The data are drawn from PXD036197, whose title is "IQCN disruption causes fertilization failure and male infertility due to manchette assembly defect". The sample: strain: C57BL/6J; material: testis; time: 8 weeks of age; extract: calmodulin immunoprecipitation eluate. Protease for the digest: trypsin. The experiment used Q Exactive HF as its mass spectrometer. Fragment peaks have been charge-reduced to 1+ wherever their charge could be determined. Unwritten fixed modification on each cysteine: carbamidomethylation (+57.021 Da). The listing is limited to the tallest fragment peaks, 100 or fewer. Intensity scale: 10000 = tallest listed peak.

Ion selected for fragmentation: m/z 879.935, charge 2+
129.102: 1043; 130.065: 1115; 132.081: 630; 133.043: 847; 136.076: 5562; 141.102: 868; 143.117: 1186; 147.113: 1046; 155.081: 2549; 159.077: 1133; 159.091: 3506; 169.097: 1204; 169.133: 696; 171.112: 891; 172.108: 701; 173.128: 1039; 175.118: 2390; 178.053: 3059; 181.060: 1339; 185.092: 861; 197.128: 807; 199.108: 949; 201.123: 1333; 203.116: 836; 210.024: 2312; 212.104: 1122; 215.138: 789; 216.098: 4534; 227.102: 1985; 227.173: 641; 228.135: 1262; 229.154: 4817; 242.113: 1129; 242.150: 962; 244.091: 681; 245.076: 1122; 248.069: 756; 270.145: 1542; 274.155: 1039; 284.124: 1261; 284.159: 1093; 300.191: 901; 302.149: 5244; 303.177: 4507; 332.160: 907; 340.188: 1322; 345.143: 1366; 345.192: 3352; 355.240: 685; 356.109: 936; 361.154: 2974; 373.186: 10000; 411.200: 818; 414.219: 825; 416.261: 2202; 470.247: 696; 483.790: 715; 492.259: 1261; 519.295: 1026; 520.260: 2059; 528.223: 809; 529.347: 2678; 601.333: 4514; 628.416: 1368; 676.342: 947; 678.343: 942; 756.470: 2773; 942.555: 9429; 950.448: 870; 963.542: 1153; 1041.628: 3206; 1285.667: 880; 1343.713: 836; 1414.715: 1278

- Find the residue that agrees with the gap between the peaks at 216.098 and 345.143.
  Subtraction gives 129.045, which matches the residue mass of glutamate (E) (129.043).

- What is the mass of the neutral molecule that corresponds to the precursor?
  1757.855 Da, from (m/z − 1.00728) × 2.

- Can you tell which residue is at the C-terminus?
  That is arginine (R).

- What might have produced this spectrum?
  SQEEDEVWQVIIGAR (0.99)

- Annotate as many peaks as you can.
  immonium W (159.09), y1 (175.12), b2 (216.10), int(IGA) (242.15), y3 (303.18), b3 (345.14), y4 (416.26), y5 (529.35), y6 (628.42), y7 (756.47), y8 (942.56), y9 (1041.63), y11 (1285.67), y12 (1414.72)